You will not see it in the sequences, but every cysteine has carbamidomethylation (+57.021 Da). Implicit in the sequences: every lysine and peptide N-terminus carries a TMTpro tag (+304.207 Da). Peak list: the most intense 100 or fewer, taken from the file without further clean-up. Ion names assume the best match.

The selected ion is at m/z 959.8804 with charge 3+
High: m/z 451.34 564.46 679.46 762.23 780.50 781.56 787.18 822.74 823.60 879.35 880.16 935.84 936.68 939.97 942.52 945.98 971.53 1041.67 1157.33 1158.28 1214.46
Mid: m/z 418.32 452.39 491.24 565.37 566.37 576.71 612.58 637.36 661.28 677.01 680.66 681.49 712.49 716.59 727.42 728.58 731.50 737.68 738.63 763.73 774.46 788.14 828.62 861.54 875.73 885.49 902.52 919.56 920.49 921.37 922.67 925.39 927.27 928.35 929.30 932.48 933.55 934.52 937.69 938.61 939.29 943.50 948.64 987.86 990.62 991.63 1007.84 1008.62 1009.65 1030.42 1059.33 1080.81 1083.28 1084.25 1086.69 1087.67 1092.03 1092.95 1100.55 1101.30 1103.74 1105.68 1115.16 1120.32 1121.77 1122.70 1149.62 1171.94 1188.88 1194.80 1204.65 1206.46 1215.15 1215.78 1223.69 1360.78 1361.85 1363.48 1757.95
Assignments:
- 418.32: b1
- 451.34: y1
- 452.39: y1 isotope
- 564.46: y2
- 565.37: y2 isotope
- 679.46: y3
- 680.66: y3 isotope
- 727.42: b4
- 728.58: b10-H2O^2
- 737.68: b10^2
- 780.50: y4
- 787.18: b11^2
- 822.74: b12^2
- 879.35: b13^2
- 919.56: y5-H2O
- 935.84: b14^2
- 971.53: b15^2
- 990.62: y6-H2O
- 991.63: y6-H2O isotope
- 1008.62: y6
- 1009.65: y6 isotope
- 1103.74: y7-H2O
- 1121.77: y7
- 1214.46: b19^2
- 1360.78: b9
Peptide matches: {"LPIVNDCDELVAIIAR[+0.9840]TDLK": 0.99}
Formula: C115[13C]14H219N27[15N]4O39S
Bonds covered: 13 of 19
Protein: Inosine-5'-monophosphate dehydrogenase 1 (IMPDH1, P20839)
Location: 209-228
Observed mass: 2876.619 Da
Residues whose order the peaks leave open: P2-V4, N5-E9

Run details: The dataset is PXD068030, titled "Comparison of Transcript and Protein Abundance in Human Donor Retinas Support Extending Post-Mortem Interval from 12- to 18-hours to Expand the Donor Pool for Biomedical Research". The biological source of the sample is Homo sapiens. The sample: material: retina (macular punch inferior to fovea); mixed in multiplex: post-mortem interval 12 h and 18 h, 7 donors; fraction: high pH fraction 29% acetonitrile. Protein cleavage by trypsin. Instrument and fragmentation method: Orbitrap Eclipse, CID. Fragment tolerance: 0.5 m/z.